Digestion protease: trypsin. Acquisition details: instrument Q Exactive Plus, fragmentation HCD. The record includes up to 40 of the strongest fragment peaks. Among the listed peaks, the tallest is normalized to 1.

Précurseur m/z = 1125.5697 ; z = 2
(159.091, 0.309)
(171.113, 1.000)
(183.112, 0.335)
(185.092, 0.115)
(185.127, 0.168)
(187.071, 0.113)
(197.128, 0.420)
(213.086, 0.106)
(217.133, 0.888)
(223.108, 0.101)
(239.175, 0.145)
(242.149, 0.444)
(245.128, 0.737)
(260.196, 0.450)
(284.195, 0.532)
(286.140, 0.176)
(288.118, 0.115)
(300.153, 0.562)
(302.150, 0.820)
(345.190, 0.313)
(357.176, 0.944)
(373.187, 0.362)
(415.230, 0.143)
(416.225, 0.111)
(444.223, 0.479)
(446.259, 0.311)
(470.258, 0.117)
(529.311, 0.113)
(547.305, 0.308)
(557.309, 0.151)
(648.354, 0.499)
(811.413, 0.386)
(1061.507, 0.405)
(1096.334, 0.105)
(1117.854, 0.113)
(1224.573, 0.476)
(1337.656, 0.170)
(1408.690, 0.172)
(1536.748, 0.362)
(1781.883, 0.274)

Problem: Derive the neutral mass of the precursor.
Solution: (m/z − 1.00728) × 2 = 2249.125 Da.

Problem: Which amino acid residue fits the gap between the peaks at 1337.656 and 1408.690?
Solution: The gap amounts to 71.034; the matching residue is alanine (A) at residue mass 71.037.

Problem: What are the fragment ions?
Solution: 260.196 (y2), 446.259 (y4), 547.305 (y5), 648.354 (y6), 811.413 (y7), 1061.507 (y9), 1224.573 (y10), 1337.656 (y11), 1408.690 (y12), 1536.748 (y14), 171.113 (b2), 284.195 (b3), 470.258 (b5), 242.149 (int. GLA), 288.118 (int. TGE), 300.153 (int. LAD), 302.150 (int. PFG), 357.176 (int. GLAD), 373.187 (int. PFGA), 444.223 (int. PFGAA), 557.309 (int. PFGAAL)

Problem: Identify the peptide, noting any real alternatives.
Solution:
* IGLADPFGAALYSYYTTGELK: near certain

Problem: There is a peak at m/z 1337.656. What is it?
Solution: mz=1337.656; ion=y11; description=the last 11 residues (LYSYYTTGELK), charge 1+

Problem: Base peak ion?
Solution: The signal at m/z 171.113 is annotated b2: the first 2 residues (IG), charge 1+.

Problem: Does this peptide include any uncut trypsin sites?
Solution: It has none.